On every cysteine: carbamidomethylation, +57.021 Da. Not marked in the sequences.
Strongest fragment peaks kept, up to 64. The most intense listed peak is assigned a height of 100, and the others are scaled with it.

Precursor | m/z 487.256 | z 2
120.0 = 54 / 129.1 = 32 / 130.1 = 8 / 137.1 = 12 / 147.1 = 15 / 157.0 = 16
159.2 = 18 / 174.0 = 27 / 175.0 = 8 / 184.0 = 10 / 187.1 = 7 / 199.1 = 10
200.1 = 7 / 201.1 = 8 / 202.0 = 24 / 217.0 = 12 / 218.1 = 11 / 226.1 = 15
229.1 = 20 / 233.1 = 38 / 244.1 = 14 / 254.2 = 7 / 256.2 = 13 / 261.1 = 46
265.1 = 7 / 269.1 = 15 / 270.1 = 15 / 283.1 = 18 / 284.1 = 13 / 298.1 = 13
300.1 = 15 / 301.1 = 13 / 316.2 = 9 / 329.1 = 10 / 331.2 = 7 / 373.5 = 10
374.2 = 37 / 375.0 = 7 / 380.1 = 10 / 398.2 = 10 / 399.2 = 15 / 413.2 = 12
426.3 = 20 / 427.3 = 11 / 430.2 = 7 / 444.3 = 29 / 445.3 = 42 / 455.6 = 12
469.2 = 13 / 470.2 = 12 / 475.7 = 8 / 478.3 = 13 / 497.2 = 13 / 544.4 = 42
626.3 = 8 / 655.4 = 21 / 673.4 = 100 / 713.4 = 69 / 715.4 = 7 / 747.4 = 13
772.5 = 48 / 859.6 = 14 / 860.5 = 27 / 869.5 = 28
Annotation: immonium F at 120.0, y1-H2O at 137.1, a2 at 233.1, b2 at 261.1, y2 at 269.1, b3-NH3 at 331.2, y3-H2O at 380.1, y3 at 398.2, precursor-H2O²⁺ at 478.3, y4 at 497.2, y5 at 626.3, y6 at 713.4, y7 at 860.5
Best candidate: LFSEVENK(+8) [almost certain]
Elemental formula: C37[13C]6H68N8[15N]2O15 | Intensity explained: 26% | Cleavages seen: 6 of 7 | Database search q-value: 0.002 | Protein: Insulin-degrading enzyme (IDE, P14735) | Position in protein: 274-281

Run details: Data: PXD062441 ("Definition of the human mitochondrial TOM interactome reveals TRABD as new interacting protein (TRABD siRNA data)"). Organism(s): Homo sapiens. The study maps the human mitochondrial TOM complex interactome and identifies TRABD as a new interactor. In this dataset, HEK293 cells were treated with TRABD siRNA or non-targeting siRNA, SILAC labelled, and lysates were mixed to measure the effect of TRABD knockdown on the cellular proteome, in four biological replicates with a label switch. Experimental condition: strain: HEK293 Flp-In T-REx; material: whole cell lysate; medium: SILAC DMEM high glucose with 10% dialyzed FBS; time: 72 h after siRNA transfection; silac mix: TRABD siRNA versus non-targeting siRNA. Digest: trypsin. Measured on Orbitrap Ascend (HCD). Expect fragment mass errors of up to 0.5 m/z.